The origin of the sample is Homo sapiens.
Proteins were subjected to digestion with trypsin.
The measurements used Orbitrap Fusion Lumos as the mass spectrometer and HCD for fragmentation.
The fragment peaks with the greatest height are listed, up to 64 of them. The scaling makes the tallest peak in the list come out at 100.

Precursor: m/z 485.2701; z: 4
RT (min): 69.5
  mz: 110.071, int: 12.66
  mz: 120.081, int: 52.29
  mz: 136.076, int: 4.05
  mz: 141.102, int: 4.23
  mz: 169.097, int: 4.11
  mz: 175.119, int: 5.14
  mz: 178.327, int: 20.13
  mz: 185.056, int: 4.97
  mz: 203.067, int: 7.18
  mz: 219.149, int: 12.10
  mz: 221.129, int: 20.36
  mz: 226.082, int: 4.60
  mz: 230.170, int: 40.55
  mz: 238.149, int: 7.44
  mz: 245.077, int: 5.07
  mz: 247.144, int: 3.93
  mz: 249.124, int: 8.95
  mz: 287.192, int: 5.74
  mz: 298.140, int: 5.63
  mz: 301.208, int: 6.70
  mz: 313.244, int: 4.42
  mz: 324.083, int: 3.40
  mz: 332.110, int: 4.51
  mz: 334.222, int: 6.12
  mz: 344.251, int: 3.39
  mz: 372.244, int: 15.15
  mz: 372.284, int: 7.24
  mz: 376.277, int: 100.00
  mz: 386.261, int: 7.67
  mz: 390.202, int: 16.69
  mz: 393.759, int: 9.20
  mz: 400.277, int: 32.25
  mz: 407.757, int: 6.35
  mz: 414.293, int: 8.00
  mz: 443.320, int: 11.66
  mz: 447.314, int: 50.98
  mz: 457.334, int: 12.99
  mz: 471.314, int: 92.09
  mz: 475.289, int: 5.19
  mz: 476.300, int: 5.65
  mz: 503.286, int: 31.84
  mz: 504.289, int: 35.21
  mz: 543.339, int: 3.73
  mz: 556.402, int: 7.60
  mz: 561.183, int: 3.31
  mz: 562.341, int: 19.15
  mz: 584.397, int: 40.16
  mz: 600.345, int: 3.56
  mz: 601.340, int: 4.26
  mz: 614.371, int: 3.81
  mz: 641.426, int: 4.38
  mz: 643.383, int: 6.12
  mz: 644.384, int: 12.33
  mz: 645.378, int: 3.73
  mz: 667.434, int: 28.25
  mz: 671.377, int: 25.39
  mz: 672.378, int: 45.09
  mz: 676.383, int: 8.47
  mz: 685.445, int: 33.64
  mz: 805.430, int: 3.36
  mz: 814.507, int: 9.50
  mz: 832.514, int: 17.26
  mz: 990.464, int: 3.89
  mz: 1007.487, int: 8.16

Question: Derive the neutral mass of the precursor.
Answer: It is 1937.051 Da, since (m/z − 1.00728) × 4 gives that value.

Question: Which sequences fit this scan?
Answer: [+229.1629]-GLAITFVSDENDAK[+229.1629], 99%

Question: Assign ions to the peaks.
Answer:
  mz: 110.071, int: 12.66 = n/a
  mz: 120.081, int: 52.29 = imm F
  mz: 136.076, int: 4.05 = n/a
  mz: 141.102, int: 4.23 = n/a
  mz: 169.097, int: 4.11 = n/a
  mz: 175.119, int: 5.14 = n/a
  mz: 178.327, int: 20.13 = n/a
  mz: 185.056, int: 4.97 = internal SD-H2O
  mz: 203.067, int: 7.18 = internal SD
  mz: 219.149, int: 12.10 = internal FV-CO
  mz: 221.129, int: 20.36 = internal TF-CO
  mz: 226.082, int: 4.60 = n/a
  mz: 230.170, int: 40.55 = cleaved tag
  mz: 238.149, int: 7.44 = n/a
  mz: 245.077, int: 5.07 = internal DE
  mz: 247.144, int: 3.93 = internal FV
  mz: 249.124, int: 8.95 = internal TF
  mz: 287.192, int: 5.74 = b1
  mz: 298.140, int: 5.63 = n/a
  mz: 301.208, int: 6.70 = n/a
  mz: 313.244, int: 4.42 = n/a
  mz: 324.083, int: 3.40 = n/a
  mz: 332.110, int: 4.51 = internal SDE
  mz: 334.222, int: 6.12 = n/a
  mz: 344.251, int: 3.39 = n/a
  mz: 372.244, int: 15.15 = n/a
  mz: 372.284, int: 7.24 = a2
  mz: 376.277, int: 100.00 = y1
  mz: 386.261, int: 7.67 = n/a
  mz: 390.202, int: 16.69 = n/a
  mz: 393.759, int: 9.20 = n/a
  mz: 400.277, int: 32.25 = b2
  mz: 407.757, int: 6.35 = n/a
  mz: 414.293, int: 8.00 = n/a
  mz: 443.320, int: 11.66 = a3
  mz: 447.314, int: 50.98 = y2
  mz: 457.334, int: 12.99 = n/a
  mz: 471.314, int: 92.09 = b3
  mz: 475.289, int: 5.19 = n/a
  mz: 476.300, int: 5.65 = n/a
  mz: 503.286, int: 31.84 = n/a
  mz: 504.289, int: 35.21 = n/a
  mz: 543.339, int: 3.73 = n/a
  mz: 556.402, int: 7.60 = a4
  mz: 561.183, int: 3.31 = n/a
  mz: 562.341, int: 19.15 = y3
  mz: 584.397, int: 40.16 = b4
  mz: 600.345, int: 3.56 = n/a
  mz: 601.340, int: 4.26 = n/a
  mz: 614.371, int: 3.81 = n/a
  mz: 641.426, int: 4.38 = n/a
  mz: 643.383, int: 6.12 = n/a
  mz: 644.384, int: 12.33 = n/a
  mz: 645.378, int: 3.73 = n/a
  mz: 667.434, int: 28.25 = b5-H2O
  mz: 671.377, int: 25.39 = n/a
  mz: 672.378, int: 45.09 = n/a
  mz: 676.383, int: 8.47 = y4
  mz: 685.445, int: 33.64 = b5
  mz: 805.430, int: 3.36 = y5
  mz: 814.507, int: 9.50 = b6-H2O
  mz: 832.514, int: 17.26 = b6
  mz: 990.464, int: 3.89 = y7-NH3
  mz: 1007.487, int: 8.16 = y7